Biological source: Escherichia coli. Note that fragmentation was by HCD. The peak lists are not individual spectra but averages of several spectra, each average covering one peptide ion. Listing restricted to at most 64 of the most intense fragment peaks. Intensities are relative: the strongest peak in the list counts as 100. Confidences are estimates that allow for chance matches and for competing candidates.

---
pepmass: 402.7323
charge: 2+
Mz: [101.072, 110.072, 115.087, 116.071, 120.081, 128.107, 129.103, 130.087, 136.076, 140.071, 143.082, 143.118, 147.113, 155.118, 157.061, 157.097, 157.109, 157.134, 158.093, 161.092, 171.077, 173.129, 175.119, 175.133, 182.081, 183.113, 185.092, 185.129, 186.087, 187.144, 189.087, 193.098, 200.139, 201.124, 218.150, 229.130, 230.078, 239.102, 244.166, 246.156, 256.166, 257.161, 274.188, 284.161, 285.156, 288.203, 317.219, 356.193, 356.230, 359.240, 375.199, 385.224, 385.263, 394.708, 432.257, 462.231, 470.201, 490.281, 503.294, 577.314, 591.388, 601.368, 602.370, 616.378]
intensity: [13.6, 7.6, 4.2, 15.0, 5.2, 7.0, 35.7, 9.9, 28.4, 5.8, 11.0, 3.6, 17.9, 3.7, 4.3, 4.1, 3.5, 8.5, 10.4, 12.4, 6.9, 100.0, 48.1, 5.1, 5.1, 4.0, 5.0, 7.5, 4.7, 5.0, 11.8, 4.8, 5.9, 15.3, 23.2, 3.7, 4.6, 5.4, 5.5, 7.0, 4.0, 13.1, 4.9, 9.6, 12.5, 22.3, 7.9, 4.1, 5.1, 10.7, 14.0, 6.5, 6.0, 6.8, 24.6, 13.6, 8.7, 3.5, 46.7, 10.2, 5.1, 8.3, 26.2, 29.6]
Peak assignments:
y1-H2O: 157.109
y1-NH3: 158.093
a2: 161.092
b2-H2O: 171.077
y1: 175.119
b2: 189.087
y2-NH3: 257.161
y2: 274.188
b3-H2O: 284.161
y4: 432.257
y5: 503.294
y6: 616.378
Top candidate: STLAGTVR (0.99)
Modified residues: none; Monoisotopic mass: 803.4501 Da; Matched intensity: 28%; Source protein: Translocation and assembly module subunit TamB (tamB, P39321); Taxon: Escherichia coli; Residues whose order the peaks leave open: S1-T2, G5-T6